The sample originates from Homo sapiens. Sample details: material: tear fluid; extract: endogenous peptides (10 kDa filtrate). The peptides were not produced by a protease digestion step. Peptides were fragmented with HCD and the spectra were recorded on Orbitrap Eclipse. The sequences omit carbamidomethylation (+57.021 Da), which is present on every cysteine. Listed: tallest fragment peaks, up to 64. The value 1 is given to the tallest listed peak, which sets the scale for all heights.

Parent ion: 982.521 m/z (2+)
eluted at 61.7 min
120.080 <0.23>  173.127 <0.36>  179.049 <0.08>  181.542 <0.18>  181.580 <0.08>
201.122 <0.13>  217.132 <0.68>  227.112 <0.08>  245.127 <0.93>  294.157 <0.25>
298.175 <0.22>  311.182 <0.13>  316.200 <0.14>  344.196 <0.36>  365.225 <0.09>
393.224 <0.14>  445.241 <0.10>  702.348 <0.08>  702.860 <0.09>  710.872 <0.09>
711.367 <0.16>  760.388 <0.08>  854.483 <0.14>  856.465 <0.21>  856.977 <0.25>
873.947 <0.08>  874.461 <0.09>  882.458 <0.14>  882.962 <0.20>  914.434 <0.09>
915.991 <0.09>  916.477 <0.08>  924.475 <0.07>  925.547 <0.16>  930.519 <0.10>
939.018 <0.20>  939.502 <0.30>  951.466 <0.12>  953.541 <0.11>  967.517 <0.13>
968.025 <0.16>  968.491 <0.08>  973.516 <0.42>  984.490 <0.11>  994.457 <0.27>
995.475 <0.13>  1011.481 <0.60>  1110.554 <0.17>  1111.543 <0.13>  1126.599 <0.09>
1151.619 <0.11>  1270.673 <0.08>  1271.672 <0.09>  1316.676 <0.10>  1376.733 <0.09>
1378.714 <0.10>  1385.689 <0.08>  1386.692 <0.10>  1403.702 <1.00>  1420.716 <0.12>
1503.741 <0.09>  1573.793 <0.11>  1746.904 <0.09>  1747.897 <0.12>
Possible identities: {"SLPFVPGRVPPSSFSRFS": 0.99}
Modified residues: none; Theoretical neutral mass: 1963.0316 Da; Share of listed intensity explained: 63%; Bonds covered: 9 of 17; Source protein: Opiorphin prepropeptide (OPRPN, Q99935); Observed mass: 1963.027 Da; Residues the ladder does not order: P6-R8, P11-R16, F17-S18
Marked peaks: [(120.080, "F immonium"), (173.127, "a_2"), (201.122, "b_2"), (217.132, "PF-CO internal"), (245.127, "PF internal"), (298.175, "b_3"), (311.182, "PGR internal"), (344.196, "PFV internal"), (445.241, "b_4"), (702.348, "y_13-NH3²⁺"), (710.872, "y_13²⁺"), (760.388, "y_14²⁺"), (854.483, "b_8"), (856.465, "b_16²⁺"), (873.947, "y_16-NH3²⁺"), (882.458, "y_16²⁺"), (882.962, "y_16²⁺ M+1"), (914.434, "y_8"), (939.018, "y_17²⁺"), (953.541, "b_9"), (973.516, "p-H2O²⁺"), (994.457, "y_9-NH3"), (1011.481, "y_9"), (1110.554, "y_10"), (1403.702, "y_13-NH3"), (1420.716, "y_13"), (1746.904, "y_16-NH3"), (1747.897, "y_16-NH3 M+1")]